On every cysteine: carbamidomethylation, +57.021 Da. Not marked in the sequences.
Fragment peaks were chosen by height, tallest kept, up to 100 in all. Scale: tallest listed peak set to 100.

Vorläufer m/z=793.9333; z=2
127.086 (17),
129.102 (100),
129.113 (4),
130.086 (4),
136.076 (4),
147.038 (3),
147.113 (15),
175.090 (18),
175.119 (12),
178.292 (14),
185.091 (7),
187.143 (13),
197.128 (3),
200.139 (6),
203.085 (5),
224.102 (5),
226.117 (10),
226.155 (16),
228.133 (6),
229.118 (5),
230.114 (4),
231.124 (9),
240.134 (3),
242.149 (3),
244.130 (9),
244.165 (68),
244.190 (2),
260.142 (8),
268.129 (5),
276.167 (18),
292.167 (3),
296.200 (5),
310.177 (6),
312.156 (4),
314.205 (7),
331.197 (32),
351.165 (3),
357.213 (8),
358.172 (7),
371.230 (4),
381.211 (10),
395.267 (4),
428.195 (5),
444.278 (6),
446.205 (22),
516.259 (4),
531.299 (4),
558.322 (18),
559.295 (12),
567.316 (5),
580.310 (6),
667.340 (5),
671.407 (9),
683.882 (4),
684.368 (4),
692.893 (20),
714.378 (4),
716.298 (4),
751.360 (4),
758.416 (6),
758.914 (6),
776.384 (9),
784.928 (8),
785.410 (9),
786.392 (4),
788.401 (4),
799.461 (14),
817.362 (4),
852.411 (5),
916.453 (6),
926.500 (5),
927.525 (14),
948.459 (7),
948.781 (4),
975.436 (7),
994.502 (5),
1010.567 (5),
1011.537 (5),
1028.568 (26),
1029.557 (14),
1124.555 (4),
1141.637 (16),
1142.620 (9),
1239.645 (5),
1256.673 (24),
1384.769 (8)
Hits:
  AMKDLTQQINLSPK | confident, 99%
Modifications: none
Elemental formula: C68H119N19O22S
Calculated monoisotopic mass: 1585.8498 Da
Error: +1.4 ppm
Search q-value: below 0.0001
Protein match: Piwi-like protein 2 (Piwil2, Q8CDG1)
Protein positions: 511-524
Residues whose order the peaks leave open: K3-D4
Marked peaks:
y1-H2O	129.102
y2	244.165
y3	331.197
y9	1028.568
b11	1256.673
b4	446.205
y12 2+	692.893
y5	558.322
a2	175.090
y10	1141.637
y2-H2O	226.155
y1	147.113
y7	799.461
y8	927.525
b5	559.295
int KD	244.130
y6	671.407
p-NH3 2+	785.410
y12	1384.769
int MK	260.142
int KDL	357.213
p-H2O 2+	784.928
int SP	185.091
int TQQ	358.172
int IN-CO	200.139
b8	916.453
int IN	228.133
y13 2+ isotope	758.914
y4	444.278
y13 2+	758.416
b4-H2O	428.195
b11-NH3	1239.645
b9-H2O	1011.537
y9-H2O	1010.567
int DL	229.118
b2	203.085
y1-NH3	130.086
y12-H2O 2+	683.882
y12-NH3 2+	684.368
int TQ	230.114
b7	788.401
int QI	242.149

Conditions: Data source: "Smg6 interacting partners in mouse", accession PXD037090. Sampled organism(s): Mus musculus. The study asks how the NMD endonuclease SMG6 acts in male germ cells and whether it links to the chromatoid body and the piRNA pathway. Testis lysates from adult mice were immunoprecipitated with anti-SMG6, anti-SMG7 or rabbit IgG control, and the bound proteins were identified by mass spectrometry. Conditions of this sample: material: chromatoid body from testis; genotype: Smg6 germ-cell conditional knockout (Ngn3-Cre); extract: DDX4 immunoprecipitation (chromatoid body isolation). Digested with trypsin. For these measurements the instrument was LTQ Orbitrap Elite and fragmentation was done by HCD.